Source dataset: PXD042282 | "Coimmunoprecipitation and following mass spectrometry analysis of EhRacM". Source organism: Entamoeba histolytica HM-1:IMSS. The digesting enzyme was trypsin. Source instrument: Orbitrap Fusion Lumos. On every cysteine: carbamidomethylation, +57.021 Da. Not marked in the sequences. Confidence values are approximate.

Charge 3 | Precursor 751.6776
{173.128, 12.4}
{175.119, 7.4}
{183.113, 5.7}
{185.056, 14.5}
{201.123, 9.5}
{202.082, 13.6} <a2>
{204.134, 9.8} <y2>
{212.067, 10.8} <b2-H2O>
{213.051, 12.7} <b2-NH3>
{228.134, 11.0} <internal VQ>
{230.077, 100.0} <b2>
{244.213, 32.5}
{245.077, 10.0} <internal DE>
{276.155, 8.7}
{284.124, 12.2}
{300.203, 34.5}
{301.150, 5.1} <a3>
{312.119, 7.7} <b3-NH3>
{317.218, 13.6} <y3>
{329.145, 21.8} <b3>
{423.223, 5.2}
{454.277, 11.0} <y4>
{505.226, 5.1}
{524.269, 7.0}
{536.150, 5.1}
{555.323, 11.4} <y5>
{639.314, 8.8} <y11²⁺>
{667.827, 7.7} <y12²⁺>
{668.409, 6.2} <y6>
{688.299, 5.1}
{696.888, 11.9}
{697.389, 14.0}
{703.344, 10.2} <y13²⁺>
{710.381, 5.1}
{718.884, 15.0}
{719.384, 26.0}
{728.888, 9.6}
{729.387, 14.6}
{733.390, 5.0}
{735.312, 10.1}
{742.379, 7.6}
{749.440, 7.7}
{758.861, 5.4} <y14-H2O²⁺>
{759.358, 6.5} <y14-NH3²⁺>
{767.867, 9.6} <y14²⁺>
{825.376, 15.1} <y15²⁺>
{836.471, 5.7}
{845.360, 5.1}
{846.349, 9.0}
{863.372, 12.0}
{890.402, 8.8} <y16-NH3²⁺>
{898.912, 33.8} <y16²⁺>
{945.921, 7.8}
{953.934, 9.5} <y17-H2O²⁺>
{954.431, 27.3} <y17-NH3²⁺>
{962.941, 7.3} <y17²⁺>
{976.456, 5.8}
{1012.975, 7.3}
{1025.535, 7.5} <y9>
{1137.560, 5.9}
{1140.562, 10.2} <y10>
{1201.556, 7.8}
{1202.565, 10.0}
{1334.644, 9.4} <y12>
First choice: DNVQFDEAGHDNNELTHLGK
How sure: almost certain
Not ruled out: none close
Molecular formula: C94H141N29O36 | Precursor error: +0.7 ppm | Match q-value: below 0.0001 | From protein: Uncharacterized protein (EHI_015420, B1N399) | Location: 166-185 | Measured neutral mass: 2252.011 Da | Order not fixed by the main ion series: D1-N2, N12-E14, G19-K20